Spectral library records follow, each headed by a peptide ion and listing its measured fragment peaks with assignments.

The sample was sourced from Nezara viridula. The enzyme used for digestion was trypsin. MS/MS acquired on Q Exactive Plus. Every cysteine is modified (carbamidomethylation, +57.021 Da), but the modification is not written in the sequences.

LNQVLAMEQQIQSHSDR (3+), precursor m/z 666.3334
147.113|115;175.119|280 = y(1);183.113|329;185.128|102 = int. LA;200.139|271 = a(2);211.107|238 = b(2)-NH3;228.134|589 = b(2);240.097|94;243.109|284 = int. NQ;245.076|91;
258.143|88;261.090|103 = int. ME;263.102|123;276.155|115;284.196|95 = int. VLA;324.192|96;339.165|171 = b(3)-NH3;342.177|148 = int. NQV;356.192|626 = b(3);377.178|317 = y(3);
389.238|214;393.212|329;395.226|107;410.239|195;438.233|132 = b(4)-NH3;455.261|208 = b(4);457.120|132;502.323|184;514.236|274 = y(4);540.761|123 = y(9)-H2O²⁺;
541.255|180 = y(9)-NH3²⁺;584.620|152;586.161|136;601.268|633 = y(5);605.279|177 = y(10)-H2O²⁺;614.289|304 = y(10)²⁺;615.405|291;679.809|520 = y(11)²⁺;701.323|99;706.814|135 = y(12)-NH3²⁺;
712.299|123 = y(6)-NH3;715.326|725 = y(12)²⁺;728.495|173;729.326|796 = y(6);749.363|156;763.360|98 = y(13)-NH3²⁺;771.870|999 = y(13)²⁺;820.400|98;821.404|454 = y(14)²⁺;826.388|98;
842.409|508 = y(7);876.436|128;876.919|204 = y(15)-NH3²⁺;885.432|180 = y(15)²⁺;921.453|152;942.453|104 = y(16)²⁺;957.421|150;970.469|419 = y(8);1081.502|108 = y(9)-NH3;1098.527|310 = y(9);
1227.570|312 = y(10);1358.622|194 = y(11);1429.643|205 = y(12);1542.727|98 = y(13)
Confidence: firm, 99%

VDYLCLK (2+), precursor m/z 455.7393
67.092|12;67.095|19;72.081|999 = imm. V;84.081|13 = imm. K-NH3;86.097|27 = imm. L/I;120.081|67;129.102|20 = y(1)-H2O;130.086|16 = y(1)-NH3;133.043|34 = imm. C(cam);136.076|190 = imm. Y;
143.118|28;147.113|32 = y(1);169.097|143;187.107|215 = a(2);215.102|197 = b(2);219.149|71;246.127|31 = int. LC-CO;247.144|14;249.159|19 = int. YL-CO;251.103|17 = int. DY-CO;
260.196|54 = y(2);274.121|44 = int. LC;277.155|17 = int. YL;279.097|31 = int. DY;346.174|27;348.689|12 = y(5)²⁺;392.181|36 = int. DYL;403.202|17 = y(3)-NH3;420.227|195 = y(3);437.185|80 = int. YLC;
459.262|16;461.203|22;478.276|35;533.312|130 = y(4);552.213|37 = int. DYLC;664.341|68;696.374|287 = y(5);793.389|17 = y(6)-H2O;794.380|11 = y(6)-NH3;811.400|261 = y(6)
Confidence: firm, 99%

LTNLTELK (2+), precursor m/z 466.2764
67.164|34;70.066|86;72.081|144;74.060|80 = imm. T;84.045|47 = imm. E-H2O;84.081|53 = imm. K-NH3;86.097|999 = imm. L/I;87.056|48 = imm. N;102.055|26 = imm. E;110.071|75;
119.082|56;120.081|111;125.107|30;129.102|81 = y(1)-H2O;130.086|49 = y(1)-NH3;131.082|21;136.076|70;142.122|99;147.113|103 = y(1);152.107|58;
157.133|19;169.133|23;171.112|34;175.119|61;181.097|28;187.144|261 = a(2);197.128|43 = b(2)-H2O;198.088|34 = int. TN-H2O;200.103|22;200.139|39 = int. NL-CO;
215.139|138 = b(2);216.098|33 = int. TN;221.129|28;228.133|32 = int. NL;230.114|67;233.165|19;250.152|18;260.197|105 = y(2);272.172|56;311.171|39 = b(3)-H2O;
329.182|37 = b(3);371.229|34 = y(3)-H2O;378.178|31;385.258|32;389.239|34 = y(3);440.212|34;457.268|21 = p-H2O²⁺;458.222|29 = int. NLTE;474.265|44;490.286|101 = y(4);
499.298|76;569.771|18;589.367|57;603.369|75 = y(5);604.333|19;641.330|31;662.361|35;672.349|19 = b(6);700.390|24 = y(6)-NH3;702.451|91;
717.413|280 = y(6);818.460|152 = y(7);828.443|30;829.432|27
Confidence: firm, 98%

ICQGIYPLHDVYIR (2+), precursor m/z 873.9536
131.118|85;133.043|27 = imm. C(cam);136.075|76 = imm. Y;175.119|86 = y(1);186.087|26 = int. QG;246.126|41 = a(2);257.094|51;271.176|43 = y(2)-NH3;274.121|210 = b(2);283.103|60;
288.204|23 = y(2);289.096|103 = int. CQ;299.170|99 = int. QGI;311.172|22;334.178|24 = int. GIY;346.117|109 = int. CQG;395.230|23;402.179|55 = b(3);414.182|21;431.206|82 = a(4);
442.176|43 = b(4)-NH3;445.210|20;451.265|64 = y(3);459.201|304 = b(4);506.781|59 = y(8)²⁺;527.264|35;544.291|104 = a(5);550.334|156 = y(4);555.261|24 = b(5)-NH3;572.285|89 = b(5);
577.246|23;588.314|80 = y(9)²⁺;594.267|27;605.242|19;622.263|57;665.361|99 = y(5);673.366|55 = y(11)²⁺;690.323|41;707.354|44 = a(6);718.325|20 = b(6)-NH3;
725.349|20;728.388|70 = y(12)-H2O²⁺;728.883|172 = y(12)-NH3²⁺;735.351|38 = b(6);737.396|60 = y(12)²⁺;802.420|127 = y(6);808.901|28 = y(13)-NH3²⁺;817.409|166 = y(13)²⁺;865.438|39 = p-NH3²⁺;915.505|49 = y(7);
995.530|21 = y(8)-NH3;1012.555|999 = y(8);1082.541|19 = b(9);1158.596|24 = y(9)-NH3;1175.619|692 = y(9);1197.573|39 = b(10);1288.705|85 = y(10);1296.631|19 = b(11);1345.724|288 = y(11);1455.765|22 = y(12)-H2O;
1456.760|70 = y(12)-NH3;1459.694|24 = b(12);1473.782|164 = y(12);1572.775|22 = b(13)
Confidence: firm, 99%